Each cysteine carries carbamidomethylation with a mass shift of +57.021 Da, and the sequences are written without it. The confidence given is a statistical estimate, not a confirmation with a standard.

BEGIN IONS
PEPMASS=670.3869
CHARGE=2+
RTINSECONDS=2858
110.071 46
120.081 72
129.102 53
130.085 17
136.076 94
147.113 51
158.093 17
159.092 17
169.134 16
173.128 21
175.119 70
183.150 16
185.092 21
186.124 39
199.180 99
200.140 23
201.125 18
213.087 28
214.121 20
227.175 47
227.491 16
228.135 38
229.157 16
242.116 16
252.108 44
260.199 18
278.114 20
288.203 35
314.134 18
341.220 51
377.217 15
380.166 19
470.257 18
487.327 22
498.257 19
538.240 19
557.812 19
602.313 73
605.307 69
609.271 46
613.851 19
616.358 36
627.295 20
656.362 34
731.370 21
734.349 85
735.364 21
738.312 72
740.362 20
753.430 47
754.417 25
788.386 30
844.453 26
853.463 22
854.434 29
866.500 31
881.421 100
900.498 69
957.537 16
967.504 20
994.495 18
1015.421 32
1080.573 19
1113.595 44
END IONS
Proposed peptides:
#1 ILNVFHELNLK (0.99)
PTMs: none | Calculated mass: 1338.7660 Da | Matched intensity: 33% | Bond coverage: 9 of 10 | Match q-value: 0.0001 | Precursor neutral mass: 1338.759 Da
Marked peaks: 110.071 Imm-H, 120.081 Imm-F, 129.102 y(1)-H2O, 130.085 y(1)-NH3, 147.113 y(1), 199.180 a(2), 227.175 b(2), 260.199 y(2), 341.220 b(3), 377.217 y(6)++, 487.327 y(4), 613.851 y(10)++, 616.358 y(5), 753.430 y(6), 853.463 b(7), 900.498 y(7), 1080.573 b(9), 1113.595 y(9)

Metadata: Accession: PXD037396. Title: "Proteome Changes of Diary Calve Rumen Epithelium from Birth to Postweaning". The specimen is from Bos taurus. Conditions of this sample: strain: Holstein; material: rumen epithelium. Protease for the digest: trypsin. Data were collected with HCD fragmentation on Q Exactive HF.